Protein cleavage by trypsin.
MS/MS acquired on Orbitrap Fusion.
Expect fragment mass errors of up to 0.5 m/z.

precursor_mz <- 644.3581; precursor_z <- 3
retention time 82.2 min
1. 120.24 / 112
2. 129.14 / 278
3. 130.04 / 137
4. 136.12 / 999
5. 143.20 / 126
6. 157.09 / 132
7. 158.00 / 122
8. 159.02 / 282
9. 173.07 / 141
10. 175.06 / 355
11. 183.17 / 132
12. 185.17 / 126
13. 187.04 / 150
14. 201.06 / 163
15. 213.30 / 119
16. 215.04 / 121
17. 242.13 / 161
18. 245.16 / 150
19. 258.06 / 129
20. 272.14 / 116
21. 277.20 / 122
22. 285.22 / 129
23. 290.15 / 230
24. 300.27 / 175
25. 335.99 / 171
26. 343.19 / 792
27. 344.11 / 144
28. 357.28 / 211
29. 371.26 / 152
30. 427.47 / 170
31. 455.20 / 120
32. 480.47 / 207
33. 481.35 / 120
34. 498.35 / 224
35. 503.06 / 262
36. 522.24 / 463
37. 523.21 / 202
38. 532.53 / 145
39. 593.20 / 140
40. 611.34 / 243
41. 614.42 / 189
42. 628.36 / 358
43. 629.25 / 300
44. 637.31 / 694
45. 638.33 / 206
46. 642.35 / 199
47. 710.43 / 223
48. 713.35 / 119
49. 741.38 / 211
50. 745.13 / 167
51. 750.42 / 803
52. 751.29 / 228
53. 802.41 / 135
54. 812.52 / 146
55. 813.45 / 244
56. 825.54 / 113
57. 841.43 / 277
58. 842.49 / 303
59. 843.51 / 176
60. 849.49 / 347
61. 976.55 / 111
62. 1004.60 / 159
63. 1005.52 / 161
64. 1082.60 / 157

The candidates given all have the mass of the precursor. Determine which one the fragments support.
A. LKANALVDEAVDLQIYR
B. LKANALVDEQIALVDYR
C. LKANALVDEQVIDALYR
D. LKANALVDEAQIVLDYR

C
Counting the matched b and y ions gives 10 for A, 10 for B, 14 for C and 8 for D.

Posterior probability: 99%
Matched peaks: 175.06 = y1 | 522.24 = y4 | 637.31 = y5 | 750.42 = y6 | 849.49 = y7 | 242.13 = b2 | 498.35 = b5 | 710.43 = b7 | 825.54 = b8 | 1082.60 = b10 | 741.38 = b14^2 | 285.22 = a3 | 157.09 = y1-H2O or b3^2 | 611.34 = b6 or y10^2 | 136.12 = Imm-Y | 523.21 = y4 isotope | 638.33 = y5 isotope | 751.29 = y6 isotope